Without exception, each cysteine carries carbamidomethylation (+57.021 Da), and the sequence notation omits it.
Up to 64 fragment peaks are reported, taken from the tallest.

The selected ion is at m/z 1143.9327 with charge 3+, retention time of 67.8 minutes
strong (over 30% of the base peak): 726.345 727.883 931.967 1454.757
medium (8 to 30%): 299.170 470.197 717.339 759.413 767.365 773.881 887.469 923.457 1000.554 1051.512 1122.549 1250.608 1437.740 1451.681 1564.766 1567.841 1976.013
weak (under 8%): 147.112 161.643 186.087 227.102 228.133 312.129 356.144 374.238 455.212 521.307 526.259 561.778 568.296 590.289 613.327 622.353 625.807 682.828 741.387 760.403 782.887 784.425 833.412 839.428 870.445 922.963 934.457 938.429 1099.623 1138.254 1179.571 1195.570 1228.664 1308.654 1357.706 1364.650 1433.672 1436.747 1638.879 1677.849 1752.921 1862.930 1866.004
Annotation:
| m/z | ion |
|---|---|
| 147.112 | y1 |
| 186.087 | internal-AN |
| 227.102 | internal-PE |
| 228.133 | internal-NL |
| 299.170 | internal-NLA |
| 356.144 | internal-PEE |
| 374.238 | y3 |
| 455.212 | internal-PEEV |
| 470.197 | b4 |
| 521.307 | y4 |
| 526.259 | b10²⁺ |
| 561.778 | b11²⁺ |
| 568.296 | internal-PEEVI |
| 590.289 | b12²⁺ |
| 622.353 | y5 |
| 625.807 | b13²⁺ |
| 682.828 | b14²⁺ |
| 717.339 | b15-H2O²⁺ |
| 726.345 | b15²⁺ |
| 727.883 | y12²⁺ |
| 759.413 | y6 |
| 767.365 | b7 |
| 773.881 | b16-H2O²⁺ |
| 782.887 | b16²⁺ |
| 784.425 | y13²⁺ |
| 839.428 | b17²⁺ |
| 870.445 | y7-NH3 |
| 887.469 | y7 |
| 922.963 | b19-H2O²⁺ |
| 923.457 | b19-NH3²⁺ |
| 931.967 | b19²⁺ |
| 938.429 | b9 |
| 1000.554 | y8 |
| 1051.512 | b10 |
| 1099.623 | y9 |
| 1122.549 | b11 |
| 1138.254 | precursor-NH3³⁺ |
| 1179.571 | b12 |
| 1228.664 | y10 |
| 1250.608 | b13 |
| 1357.706 | y11 |
| 1364.650 | b14 |
| 1433.672 | b15-H2O |
| 1436.747 | y12-H2O |
| 1437.740 | y12-NH3 |
| 1451.681 | b15 |
| 1454.757 | y12 |
| 1564.766 | b16 |
| 1567.841 | y13 |
| 1638.879 | y14 |
| 1677.849 | b17 |
| 1752.921 | y15 |
| 1862.930 | b19 |
| 1866.004 | y16 |
| 1976.013 | b20 |
Best match: TN(-17.03)DRPSIGNLAGANSLLNALPEEVIQHTFNLK
Confidence: moderate
Precursor neutral mass: 3428.776 Da

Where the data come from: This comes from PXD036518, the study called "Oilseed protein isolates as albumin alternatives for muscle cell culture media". Recorded for this sample: organism: Glycine max; material: soybean protein isolate; extract: alkaline extraction, acid precipitation, soluble at pH 7.2, ultrafiltration 3 kDa. The proteins had been digested by trypsin. Fragmentation: HCD; instrument: Orbitrap Exploris 480.